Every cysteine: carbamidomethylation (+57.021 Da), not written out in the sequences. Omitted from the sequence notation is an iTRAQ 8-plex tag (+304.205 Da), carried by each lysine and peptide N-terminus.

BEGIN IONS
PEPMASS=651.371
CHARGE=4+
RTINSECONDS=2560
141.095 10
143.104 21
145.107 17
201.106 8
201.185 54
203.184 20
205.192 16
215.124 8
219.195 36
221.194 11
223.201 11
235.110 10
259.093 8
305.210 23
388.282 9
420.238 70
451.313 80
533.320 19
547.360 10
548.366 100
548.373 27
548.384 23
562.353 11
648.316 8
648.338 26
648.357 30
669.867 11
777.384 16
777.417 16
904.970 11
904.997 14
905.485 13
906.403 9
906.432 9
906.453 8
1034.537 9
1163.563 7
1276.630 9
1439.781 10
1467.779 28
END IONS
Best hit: DIDEEKELLDFVPK, 0.99
Mods: only the fixed ones
Elemental formula: C97[13C]21H192N25[15N]3O36
Monoisotopic mass: 2601.4670 Da
Share of listed intensity explained: 40%
Backbone bonds with an ion: 10 of 13
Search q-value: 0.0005
Source protein: Ankyrin 1 (ANK1, A0ABI8A0S6)
Protein positions: 876-889
Organism: Felis catus
Order not fixed by the main ion series: L8-D10, F11-V12
Annotated peaks: 305.210 tag ion, 420.238 b1, 451.313 y1, 533.320 b2, 548.373 y2, 648.357 b3, 669.867 b6 2+, 777.384 b4, 904.997 b10 2+, 906.432 b5, 1439.781 a7, 1467.779 b7

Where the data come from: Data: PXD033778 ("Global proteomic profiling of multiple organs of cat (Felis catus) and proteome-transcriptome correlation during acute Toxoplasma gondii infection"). The analysed material came from Felis catus. The protease here was trypsin. The measurements were made on TripleTOF 5600.